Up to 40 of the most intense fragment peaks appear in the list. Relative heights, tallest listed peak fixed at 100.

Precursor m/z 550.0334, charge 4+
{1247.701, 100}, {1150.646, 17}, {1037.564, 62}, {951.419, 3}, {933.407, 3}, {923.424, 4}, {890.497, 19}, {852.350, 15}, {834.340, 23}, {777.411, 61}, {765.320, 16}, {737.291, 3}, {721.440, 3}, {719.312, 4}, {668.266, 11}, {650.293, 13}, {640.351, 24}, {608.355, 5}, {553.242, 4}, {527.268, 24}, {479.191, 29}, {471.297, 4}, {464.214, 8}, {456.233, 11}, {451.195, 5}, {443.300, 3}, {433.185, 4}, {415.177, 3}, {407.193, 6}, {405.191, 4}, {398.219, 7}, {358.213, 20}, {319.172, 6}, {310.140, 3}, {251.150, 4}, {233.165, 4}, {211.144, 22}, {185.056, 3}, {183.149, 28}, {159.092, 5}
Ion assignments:
mz,ion
319.172,y3
456.233,y4
527.268,y5
640.351,y6
777.411,y7
890.497,y8
1037.564,y9
1150.646,y10
1247.701,y11
834.340,b8-NH3
933.407,b9-NH3
183.149,internal PI-CO
211.144,internal PI
251.150,internal IH
358.213,internal PIF
398.219,internal FIH
471.297,internal PIFI
608.355,internal PIFIH
721.440,internal PIFIHL
159.092,imm(W)
Best hit: PPPNGWDSVPIFIHLAHGSR - 90%
Calculated monoisotopic mass: 2196.1229 Da
Error: -8.3 ppm
Explained intensity: 76%
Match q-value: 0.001
Taxon: Caenorhabditis elegans
Specificity: one end was not made by the enzyme

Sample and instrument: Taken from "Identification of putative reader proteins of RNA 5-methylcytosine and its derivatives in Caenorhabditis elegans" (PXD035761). Species: Caenorhabditis elegans. Experimental condition: material: whole worm lysate, RNA bait pulldown; time: gravid adult; medium: NGM plates with E. coli HB101. The sample was digested using trypsin. Spectrometer: Q Exactive. Fragment peaks have been charge-reduced to 1+ wherever their charge could be determined.